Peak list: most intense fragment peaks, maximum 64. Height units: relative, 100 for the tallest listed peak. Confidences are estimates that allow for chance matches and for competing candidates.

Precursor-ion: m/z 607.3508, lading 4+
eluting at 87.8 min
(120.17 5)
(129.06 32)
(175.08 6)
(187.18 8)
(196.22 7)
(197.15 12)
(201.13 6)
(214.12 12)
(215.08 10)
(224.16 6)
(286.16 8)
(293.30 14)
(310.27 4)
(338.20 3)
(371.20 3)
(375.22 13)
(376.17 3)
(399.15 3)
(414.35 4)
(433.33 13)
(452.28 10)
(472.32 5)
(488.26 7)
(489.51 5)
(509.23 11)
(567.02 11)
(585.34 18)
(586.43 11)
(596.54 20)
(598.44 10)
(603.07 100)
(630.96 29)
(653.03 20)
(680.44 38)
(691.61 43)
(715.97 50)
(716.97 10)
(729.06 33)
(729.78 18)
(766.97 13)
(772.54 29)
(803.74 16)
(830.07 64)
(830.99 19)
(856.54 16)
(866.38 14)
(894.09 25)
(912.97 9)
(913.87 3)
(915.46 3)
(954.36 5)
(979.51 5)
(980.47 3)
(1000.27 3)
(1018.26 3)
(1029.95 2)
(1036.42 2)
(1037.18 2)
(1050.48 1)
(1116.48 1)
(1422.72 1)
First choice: QLIDGIKDLAVQYRDIPLLSR
Posterior probability: 99%
Precursor error: +2.0 ppm
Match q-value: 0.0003
Residues the ladder does not order: G5-I6, R14-I16, L19-S20
Matched peaks:
- y1, 175.08
- y3, 375.22
- y4, 488.26
- y5, 585.34
- y5²⁺, 293.30
- y9²⁺, 567.02
- y10²⁺, 630.96
- y11²⁺, 680.44
- y12²⁺, 715.97
- y13²⁺, 772.54
- y14²⁺, 830.07
- y15²⁺, 894.09
- y15³⁺, 596.54
- y17³⁺, 653.03
- y18²⁺, 1036.42
- y18³⁺, 691.61
- y20³⁺, 766.97
- b13²⁺, 729.78
- b2-H2O, 224.16
- b3-NH3, 338.20
- b4-H2O, 452.28
- b5-H2O, 509.23
- b8-NH3, 866.38
- b10-NH3, 1050.48
- a2, 214.12
- b16-NH3²⁺ or b16-H2O²⁺, 912.97
- precursor-H2O⁴⁺, 603.07
- y3 13C, 376.17

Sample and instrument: The peptides result from digestion with trypsin. For these measurements the instrument was Orbitrap Fusion and fragmentation was done by HCD. Fragments were measured at unit resolution, so match them within 0.5 m/z.